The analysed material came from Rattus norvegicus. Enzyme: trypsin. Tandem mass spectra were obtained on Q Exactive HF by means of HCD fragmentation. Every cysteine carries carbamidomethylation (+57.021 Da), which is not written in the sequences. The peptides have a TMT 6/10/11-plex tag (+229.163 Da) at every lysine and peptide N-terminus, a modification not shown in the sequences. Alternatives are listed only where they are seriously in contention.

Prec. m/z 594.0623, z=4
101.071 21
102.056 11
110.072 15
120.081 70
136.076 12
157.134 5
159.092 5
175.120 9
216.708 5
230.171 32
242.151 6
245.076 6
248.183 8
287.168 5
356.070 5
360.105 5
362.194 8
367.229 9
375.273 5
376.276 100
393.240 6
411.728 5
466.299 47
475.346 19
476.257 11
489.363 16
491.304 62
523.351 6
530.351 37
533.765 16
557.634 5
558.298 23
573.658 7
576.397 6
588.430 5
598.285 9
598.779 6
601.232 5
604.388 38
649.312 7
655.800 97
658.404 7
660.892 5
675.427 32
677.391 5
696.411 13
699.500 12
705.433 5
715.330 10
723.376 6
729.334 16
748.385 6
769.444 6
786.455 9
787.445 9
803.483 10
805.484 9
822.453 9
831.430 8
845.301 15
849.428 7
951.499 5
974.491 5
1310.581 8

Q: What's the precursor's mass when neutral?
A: 2372.220 Da. Working: subtract the proton mass 1.00728 from the m/z, then multiply by 4.

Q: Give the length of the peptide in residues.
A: Length: 16 residues.

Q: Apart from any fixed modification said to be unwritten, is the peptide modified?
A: No, none.

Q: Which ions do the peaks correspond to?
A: 376.276 [y(1)], 655.800 [b(9)++], 120.081 [immonium F], 491.304 [y(2)], 466.299 [b(2)], 604.388 [y(3)], 675.427 [y(4)], 230.171 [tag ion], 101.071 [immonium Q], 729.334 [b(10)++], 533.765 [b(7)++], 110.072 [immonium H], 102.056 [immonium E], 476.257 [b(6)++], 803.483 [y(5)], 786.455 [y(5)-NH3], 367.229 [b(1)], 822.453 [b(5)], 598.285 [b(8)++], 1310.581 [b(9)], 362.194 [b(4)++], 658.404 [y(4)-NH3], 393.240 [y(5)-H2O++], 242.151 [int IQ], 245.076 [int ED], 723.376 [b(4)], 411.728 [b(5)++], 951.499 [b(6)], 360.105 [int DED], 601.232 [int PCVED]

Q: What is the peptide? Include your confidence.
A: HVPCVEDEDFIQALDK [very strong]

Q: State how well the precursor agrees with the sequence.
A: The deviation from the calculated m/z of 594.0595 is +4.8 ppm.

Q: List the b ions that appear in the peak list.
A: b1, b2, b4, b5, b6, b7, b8, b9 and b10.